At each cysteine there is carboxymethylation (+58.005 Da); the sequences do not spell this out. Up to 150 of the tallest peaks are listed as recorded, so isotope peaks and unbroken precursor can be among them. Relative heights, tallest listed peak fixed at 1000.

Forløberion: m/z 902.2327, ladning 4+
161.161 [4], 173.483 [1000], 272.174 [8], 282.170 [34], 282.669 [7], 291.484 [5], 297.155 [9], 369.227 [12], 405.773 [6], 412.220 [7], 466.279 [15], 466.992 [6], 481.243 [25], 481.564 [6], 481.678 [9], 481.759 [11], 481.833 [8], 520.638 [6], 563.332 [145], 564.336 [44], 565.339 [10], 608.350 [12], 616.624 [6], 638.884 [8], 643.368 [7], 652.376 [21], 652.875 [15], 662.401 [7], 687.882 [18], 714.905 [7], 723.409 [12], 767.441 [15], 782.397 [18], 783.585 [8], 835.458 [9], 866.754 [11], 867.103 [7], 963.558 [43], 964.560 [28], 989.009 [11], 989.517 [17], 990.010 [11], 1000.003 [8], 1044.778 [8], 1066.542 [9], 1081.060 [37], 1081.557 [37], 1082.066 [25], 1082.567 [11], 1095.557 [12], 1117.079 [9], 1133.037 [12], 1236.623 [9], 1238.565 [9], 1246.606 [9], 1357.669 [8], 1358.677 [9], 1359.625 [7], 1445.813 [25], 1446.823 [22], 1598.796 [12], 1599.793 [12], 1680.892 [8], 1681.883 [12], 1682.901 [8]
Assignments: y2 = 272.174 | y3 = 369.227 | y4 = 466.279 | y5 = 563.332 | y5++ = 282.170 | y6 = 662.401 | y10 = 1095.557 | y12 = 1357.669 | y15 = 1680.892 | y19++ = 989.009 | y21++ = 1081.060 | b9 = 767.441 | b11 = 963.558 | b15++ = 652.376 | b16++ = 687.882 | b17 = 1445.813 | b17++ = 723.409 | y36-H2O++ = 1681.883 | b7-NH3 = 608.350 | b15-H2O++ = 643.368 | b17-NH3++ = 714.905 | internal-PAAG = 297.155 | internal-PTAAA = 412.220 | internal-PSPAGA = 481.243 | y5++ M+1 = 282.669 | y5 M+1 = 564.336 | y5 M+2 = 565.339 | b15++ M+1 = 652.875 | b11 M+1 = 964.560 | y19++ M+1 = 989.517 | y19++ M+2 = 990.010 | y21++ M+1 = 1081.557 | y21++ M+2 = 1082.066 | y21++ M+3 = 1082.567 | y12 M+1 = 1358.677 | b17 M+1 = 1446.823
Proposed sequence: KPAAGLSAAPVPTAAAAPSPAGAPLLDFGNDFVPPPPR
ID confidence: 0.90
Modified residues: none
Chemical formula: C166H257N43O47
Calculated monoisotopic mass: 3604.9042 Da
Error: -0.7 ppm
Intensity explained: 38%
Bond coverage: 14 of 37
From protein: Reticulon (RTN4, A0A8D1UIZ3)
Position in protein: 60-97
Order not shown by the fragments: K1-A9, P10-V11, P12-A15, P18-S19, P20-A23, P24-L26, D27-F28, G29-F32, P37-R38

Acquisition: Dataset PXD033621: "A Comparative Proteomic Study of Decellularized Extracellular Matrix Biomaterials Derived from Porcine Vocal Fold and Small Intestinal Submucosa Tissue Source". Biological source: Sus scrofa. The sample: material: vocal fold; treatment: native (not decellularized). Proteins were cut into peptides with trypsin. MS instrument: Orbitrap Fusion.